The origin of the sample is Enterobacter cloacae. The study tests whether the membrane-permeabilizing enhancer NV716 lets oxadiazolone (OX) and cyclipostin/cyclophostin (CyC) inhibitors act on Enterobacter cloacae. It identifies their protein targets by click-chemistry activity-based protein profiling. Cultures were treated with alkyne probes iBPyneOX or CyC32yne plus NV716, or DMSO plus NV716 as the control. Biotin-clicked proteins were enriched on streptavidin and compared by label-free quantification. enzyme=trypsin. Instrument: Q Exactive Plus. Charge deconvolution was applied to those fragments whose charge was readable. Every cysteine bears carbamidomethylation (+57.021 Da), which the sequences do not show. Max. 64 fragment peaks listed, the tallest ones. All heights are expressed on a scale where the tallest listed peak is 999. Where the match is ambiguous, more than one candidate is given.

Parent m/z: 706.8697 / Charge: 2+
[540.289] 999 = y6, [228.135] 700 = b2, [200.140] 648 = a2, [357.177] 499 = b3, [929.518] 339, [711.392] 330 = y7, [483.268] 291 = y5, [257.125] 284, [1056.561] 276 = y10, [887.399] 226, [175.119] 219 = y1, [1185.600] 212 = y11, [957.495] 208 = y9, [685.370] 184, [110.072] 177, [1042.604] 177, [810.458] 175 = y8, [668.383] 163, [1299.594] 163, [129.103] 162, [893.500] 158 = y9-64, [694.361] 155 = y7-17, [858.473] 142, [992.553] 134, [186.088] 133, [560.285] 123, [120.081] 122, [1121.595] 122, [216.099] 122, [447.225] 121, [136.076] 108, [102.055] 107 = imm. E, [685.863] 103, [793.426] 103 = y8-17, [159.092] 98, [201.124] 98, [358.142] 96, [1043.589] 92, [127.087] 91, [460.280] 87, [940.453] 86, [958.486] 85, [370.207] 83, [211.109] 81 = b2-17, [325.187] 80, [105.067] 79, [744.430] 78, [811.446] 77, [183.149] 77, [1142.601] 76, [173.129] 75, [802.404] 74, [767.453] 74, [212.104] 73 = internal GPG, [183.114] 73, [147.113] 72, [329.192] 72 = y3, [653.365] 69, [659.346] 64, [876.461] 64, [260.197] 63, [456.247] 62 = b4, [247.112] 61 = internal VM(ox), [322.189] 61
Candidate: NLEVM(ox)VK(carb)GPGPGR - 90%
PTMs: oxidation on M5 and carbamylation on K7; Chemical formula: C59H101N19O19S; Error: +0.5 ppm; Cleavages seen: 9 of 12; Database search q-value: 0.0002